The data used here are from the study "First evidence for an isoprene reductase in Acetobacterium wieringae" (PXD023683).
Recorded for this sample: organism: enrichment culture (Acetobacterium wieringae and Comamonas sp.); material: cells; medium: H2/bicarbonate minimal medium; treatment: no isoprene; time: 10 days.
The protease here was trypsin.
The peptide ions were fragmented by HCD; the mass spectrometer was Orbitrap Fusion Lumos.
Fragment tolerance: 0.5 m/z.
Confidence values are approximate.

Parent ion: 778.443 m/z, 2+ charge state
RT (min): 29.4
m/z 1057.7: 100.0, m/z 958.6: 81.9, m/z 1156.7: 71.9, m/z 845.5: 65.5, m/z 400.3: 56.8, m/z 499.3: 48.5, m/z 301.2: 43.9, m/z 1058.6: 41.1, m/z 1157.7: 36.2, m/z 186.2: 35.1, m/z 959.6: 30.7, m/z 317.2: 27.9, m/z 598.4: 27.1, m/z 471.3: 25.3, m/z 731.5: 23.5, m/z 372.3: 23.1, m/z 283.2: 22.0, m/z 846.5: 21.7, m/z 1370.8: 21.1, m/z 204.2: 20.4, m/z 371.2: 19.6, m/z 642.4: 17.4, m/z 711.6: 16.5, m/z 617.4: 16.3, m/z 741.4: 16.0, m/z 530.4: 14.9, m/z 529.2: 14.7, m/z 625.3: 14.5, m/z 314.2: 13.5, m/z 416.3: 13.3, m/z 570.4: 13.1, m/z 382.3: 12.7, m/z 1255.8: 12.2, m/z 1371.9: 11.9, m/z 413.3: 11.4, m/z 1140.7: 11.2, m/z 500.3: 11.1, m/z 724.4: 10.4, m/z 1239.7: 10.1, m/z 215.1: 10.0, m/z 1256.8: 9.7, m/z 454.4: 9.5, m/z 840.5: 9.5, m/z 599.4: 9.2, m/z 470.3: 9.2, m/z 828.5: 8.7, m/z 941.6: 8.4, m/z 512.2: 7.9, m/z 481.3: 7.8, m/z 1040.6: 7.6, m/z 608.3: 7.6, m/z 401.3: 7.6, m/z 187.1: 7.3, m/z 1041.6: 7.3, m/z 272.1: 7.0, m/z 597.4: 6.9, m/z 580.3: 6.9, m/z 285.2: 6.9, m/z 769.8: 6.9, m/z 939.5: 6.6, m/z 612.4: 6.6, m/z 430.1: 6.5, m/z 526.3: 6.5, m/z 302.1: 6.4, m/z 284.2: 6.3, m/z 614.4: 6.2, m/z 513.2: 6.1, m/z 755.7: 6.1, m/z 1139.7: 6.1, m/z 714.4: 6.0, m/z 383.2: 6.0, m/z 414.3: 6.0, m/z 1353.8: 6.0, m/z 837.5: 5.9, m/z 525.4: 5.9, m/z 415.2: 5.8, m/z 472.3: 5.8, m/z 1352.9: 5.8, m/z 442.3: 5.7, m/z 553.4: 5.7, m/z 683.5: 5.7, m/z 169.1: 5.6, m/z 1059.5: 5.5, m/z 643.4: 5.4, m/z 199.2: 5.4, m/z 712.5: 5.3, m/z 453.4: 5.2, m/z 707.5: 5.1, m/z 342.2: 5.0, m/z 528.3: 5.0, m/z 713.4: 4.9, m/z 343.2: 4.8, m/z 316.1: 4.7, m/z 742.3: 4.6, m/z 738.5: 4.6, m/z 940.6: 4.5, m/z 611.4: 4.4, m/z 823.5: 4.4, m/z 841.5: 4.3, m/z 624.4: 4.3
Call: GKDVVVINNSNVLGK
Conf.: 0.99
Calculated mass: 1554.8730 Da
Matched intensity: 74%
Bonds covered: 12 of 14
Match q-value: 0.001
Order not shown by the fragments: G1-K2, G14-K15
Fragment assignments: 169.1 b_2-NH3, 186.2 b_2, 204.2 y_2, 283.2 b_3-H2O, 301.2 b_3, 317.2 y_3, 372.3 a_4, 382.3 b_4-H2O, 400.3 b_4, 401.3 b_4 isotope, 413.3 b_8++, 416.3 y_4, 470.3 b_9++, 471.3 a_5, 481.3 b_5-H2O, 499.3 b_5, 500.3 b_5 isotope, 530.4 y_5, 570.4 a_6, 580.3 b_6-H2O, 598.4 b_6, 617.4 y_6, 683.5 a_7, 711.6 b_7, 712.5 b_7 isotope, 714.4 y_7-NH3, 731.5 y_7, 828.5 y_8-NH3, 845.5 y_8, 846.5 y_8 isotope, 939.5 b_9, 941.6 y_9-NH3, 958.6 y_9, 959.6 y_9 isotope, 1040.6 y_10-NH3, 1057.7 y_10, 1058.6 y_10 isotope, 1139.7 y_11-NH3, 1140.7 b_11, 1156.7 y_11, 1157.7 y_11 isotope, 1239.7 b_12, 1255.8 y_12, 1256.8 y_12 isotope, 1353.8 y_13-NH3, 1370.8 y_13, 1371.9 y_13 isotope